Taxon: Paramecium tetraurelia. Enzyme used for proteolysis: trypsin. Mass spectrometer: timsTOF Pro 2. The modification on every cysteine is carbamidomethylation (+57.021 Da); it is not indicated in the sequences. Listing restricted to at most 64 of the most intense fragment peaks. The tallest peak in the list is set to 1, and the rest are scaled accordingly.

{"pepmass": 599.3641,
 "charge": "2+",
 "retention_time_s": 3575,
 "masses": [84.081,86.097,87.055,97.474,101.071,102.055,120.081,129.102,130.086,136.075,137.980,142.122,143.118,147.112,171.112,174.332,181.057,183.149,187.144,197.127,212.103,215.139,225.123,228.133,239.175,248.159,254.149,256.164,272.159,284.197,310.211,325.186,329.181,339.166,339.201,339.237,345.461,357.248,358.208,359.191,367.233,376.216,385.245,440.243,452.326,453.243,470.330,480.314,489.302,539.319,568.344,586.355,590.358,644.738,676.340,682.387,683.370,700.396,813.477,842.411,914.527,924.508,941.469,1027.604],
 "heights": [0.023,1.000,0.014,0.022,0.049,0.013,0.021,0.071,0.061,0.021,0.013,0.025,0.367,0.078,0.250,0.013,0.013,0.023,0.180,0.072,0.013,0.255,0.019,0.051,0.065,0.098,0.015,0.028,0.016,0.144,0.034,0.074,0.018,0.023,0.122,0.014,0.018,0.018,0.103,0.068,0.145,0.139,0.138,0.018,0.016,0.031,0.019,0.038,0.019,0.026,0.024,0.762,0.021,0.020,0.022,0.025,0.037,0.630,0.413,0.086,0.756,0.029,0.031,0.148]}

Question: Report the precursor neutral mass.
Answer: 1196.714 Da, the result of (m/z minus 1.00728) times 2.

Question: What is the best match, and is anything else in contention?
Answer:
* GLLTLNPIQTK (prob. 0.99)

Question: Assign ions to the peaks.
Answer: imm. L/I at 86.10; y5 at 586.36; y8 at 914.53; y6 at 700.40; y7 at 813.48; a2 at 143.12; LT internal at 215.14; b2 at 171.11; LT-CO internal at 187.14; y9 at 1027.60; b4-H2O at 367.23; b3 at 284.20; y3 at 376.22; b4 at 385.25; PIQ internal at 339.20; y3-H2O at 358.21; y2 at 248.16; y1 at 147.11; LNP internal at 325.19; LT-H2O internal at 197.13; y1-H2O at 129.10; y3-NH3 at 359.19; y1-NH3 at 130.09; LN internal at 228.13; imm. Q at 101.07; b5-H2O at 480.31; y6-NH3 at 683.37; NPIQ internal at 453.24; y6-H2O at 682.39; y5-H2O at 568.34; imm. K-NH3 at 84.08; prec-H2O++ at 590.36; y4 at 489.30; a4 at 357.25; TLN internal at 329.18; imm. N at 87.06; NP internal at 212.10

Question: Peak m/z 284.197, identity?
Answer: What appears at m/z 284.197 is b3, namely the first 3 residues (GLL), charge 1+.